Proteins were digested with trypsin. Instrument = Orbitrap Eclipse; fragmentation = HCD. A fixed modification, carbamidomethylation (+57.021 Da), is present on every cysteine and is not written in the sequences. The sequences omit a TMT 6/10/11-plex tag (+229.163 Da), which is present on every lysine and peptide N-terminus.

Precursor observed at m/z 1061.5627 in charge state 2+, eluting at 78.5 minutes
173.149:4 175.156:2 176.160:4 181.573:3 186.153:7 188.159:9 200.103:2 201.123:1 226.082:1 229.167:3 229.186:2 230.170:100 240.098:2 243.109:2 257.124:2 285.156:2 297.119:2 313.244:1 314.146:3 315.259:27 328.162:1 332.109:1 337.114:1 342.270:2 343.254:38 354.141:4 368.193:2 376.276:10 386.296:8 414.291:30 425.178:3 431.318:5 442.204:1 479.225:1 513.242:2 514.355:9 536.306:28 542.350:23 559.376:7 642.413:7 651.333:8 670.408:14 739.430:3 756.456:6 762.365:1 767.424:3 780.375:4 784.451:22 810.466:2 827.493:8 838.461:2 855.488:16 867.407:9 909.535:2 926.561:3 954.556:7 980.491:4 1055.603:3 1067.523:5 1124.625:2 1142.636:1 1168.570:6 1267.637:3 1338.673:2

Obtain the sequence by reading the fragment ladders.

The precursor, m/z 1061.5627 with charge state 2+, has neutral mass 2121.111 Da.

Start at 19.018 (water plus a proton) and follow the y series from the C-terminus:
y1 376.276: +357.258 = K(+229.16)
y2 536.306: +160.030 = C(+57.02)
y3 651.333: +115.027 = D
y4 780.375: +129.042 = E
y5 867.407: +87.032 = S
y6 980.491: +113.084 = L/I
y7 1067.523: +87.032 = S
y8 1168.570: +101.047 = T
y9 1267.637: +99.067 = V
y10 1338.673: +71.036 = A
Delta (MH+ - last y): 783.45 = an unassigned stretch

b series | from N-terminus | start H+ (1.007):
b1 343.254: +342.247 = L/I with the terminal +229.16
b2 414.291: +71.037 = A
b3 542.350: +128.059 = Q
b4 670.408: +128.058 = Q
b5 784.451: +114.043 = N
b6 855.488: +71.037 = A
b7 954.556: +99.068 = V
b8 1055.603: +101.047 = T
b9 1142.636: +87.033 = S

The assignment is LAQQNAVTSLSEDCK, and calculation gives its mass as 2121.114 Da. The masses do not tell L from I, so that choice is not read from the ladders.

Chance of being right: 0.99
What each peak is:
- whole tag, 230.170
- b1, 343.254
- b2, 414.291
- y2, 536.306
- a1, 315.259
- b3, 542.350
- b5, 784.451
- b6, 855.488
- b4, 670.408
- y1, 376.276
- a3, 514.355
- y5, 867.407
- a6, 827.493
- a2, 386.296
- y3, 651.333
- a4, 642.413
- b7, 954.556
- y8, 1168.570
- a5, 756.456
- y7, 1067.523
- y6, 980.491
- y4, 780.375
- int(QNA), 314.146
- a7, 926.561
- y9, 1267.637
- b5-NH3, 767.424
- b8, 1055.603
- b6-NH3, 838.461
- int(AQ), 200.103
- b9-H2O, 1124.625
- int(QN), 243.109
- y10, 1338.673
- int(QQ), 257.124
- int(NAV), 285.156
- b9, 1142.636
- int(VT), 201.123
- int(AQQN), 442.204
- y4-H2O, 762.365
- int(SED), 332.109
- int(AQQ), 328.162